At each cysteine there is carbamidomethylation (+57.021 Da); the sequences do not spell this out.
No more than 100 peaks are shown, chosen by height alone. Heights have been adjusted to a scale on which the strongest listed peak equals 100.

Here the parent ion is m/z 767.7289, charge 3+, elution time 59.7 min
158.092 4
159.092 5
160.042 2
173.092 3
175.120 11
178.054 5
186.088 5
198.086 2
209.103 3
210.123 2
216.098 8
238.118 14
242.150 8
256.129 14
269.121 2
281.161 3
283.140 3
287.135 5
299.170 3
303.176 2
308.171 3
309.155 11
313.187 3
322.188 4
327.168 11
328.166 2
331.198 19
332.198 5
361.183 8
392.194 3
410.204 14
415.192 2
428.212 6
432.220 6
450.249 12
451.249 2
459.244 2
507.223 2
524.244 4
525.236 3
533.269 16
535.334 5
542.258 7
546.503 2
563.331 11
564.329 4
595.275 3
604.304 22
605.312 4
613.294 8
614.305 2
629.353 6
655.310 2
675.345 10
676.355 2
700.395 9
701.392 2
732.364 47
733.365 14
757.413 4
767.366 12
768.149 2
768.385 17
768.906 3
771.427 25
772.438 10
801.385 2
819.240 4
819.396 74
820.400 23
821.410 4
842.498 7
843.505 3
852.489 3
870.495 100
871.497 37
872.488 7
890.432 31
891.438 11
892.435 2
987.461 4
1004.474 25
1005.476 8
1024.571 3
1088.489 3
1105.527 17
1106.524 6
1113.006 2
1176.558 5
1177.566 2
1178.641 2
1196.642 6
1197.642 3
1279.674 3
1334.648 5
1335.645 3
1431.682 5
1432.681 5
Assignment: LQAHIHAVPGTATNASGAATAGER (confidence 0.99)
Formula: C96H157N33O33
Theoretical neutral mass: 2300.1622 Da
Precursor mass error: +1.2 ppm
Intensity explained: 82%
Bond coverage: 21 of 23
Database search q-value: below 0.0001
Protein: Uncharacterized protein (LtaPh_0805500, A0A640KEM1)
Protein positions: 122-145
Neutral mass: 2300.165 Da
Order taken from the database: L1-Q2, G22-E23
Identified fragments: y(1)-NH3 (158.092); int TA (173.092); y(1) (175.120); int NA (186.088); int TN-H2O (198.086); int AH (209.103); int TN (216.098); int PGT-H2O (238.118); b(2) (242.150); int PGT (256.129); y(2)-NH3 (287.135); int HAV (308.171); b(3) (313.187); int AHI (322.188); int PGTA (327.168); y(3) (361.183); y(9) 2+ (410.204); y(4)-NH3 (415.192); int PGTAT (428.212); y(4) (432.220); b(4) (450.249); b(4) iso1 (451.249); int AHIH (459.244); y(5) (533.269); a(5) (535.334); int PGTATN (542.258); b(5) (563.331); b(5) iso1 (564.329); y(6) (604.304); y(6) iso1 (605.312); y(7) (675.345); y(7) iso1 (676.355); b(6) (700.395); b(6) iso1 (701.392); y(8) (732.364); y(8) iso1 (733.365); b(7) (771.427); y(9) (819.396); y(9) iso1 (820.400); y(9) iso2 (821.410); a(8) (842.498); a(8) iso1 (843.505); b(8)-H2O (852.489); b(8) (870.495); b(8) iso1 (871.497); y(10) (890.432); y(10) iso1 (891.438); y(10) iso2 (892.435); y(11)-NH3 (987.461); y(11) (1004.474); y(11) iso1 (1005.476); b(10) (1024.571); y(12)-NH3 (1088.489); y(12) (1105.527); y(12) iso1 (1106.524); y(13) (1176.558); y(13) iso1 (1177.566); b(12)-H2O (1178.641); b(12) (1196.642); b(12) iso1 (1197.642); b(13)-H2O (1279.674); y(15) (1334.648); y(15) iso1 (1335.645); y(16) (1431.682); y(16) iso1 (1432.681)

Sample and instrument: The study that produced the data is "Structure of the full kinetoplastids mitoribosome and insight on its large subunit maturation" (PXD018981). The study's record names Leishmania tarentolae and Trypanosoma cruzi cruzi. Cleaved with trypsin. Spectra were recorded on Q Exactive using HCD fragmentation.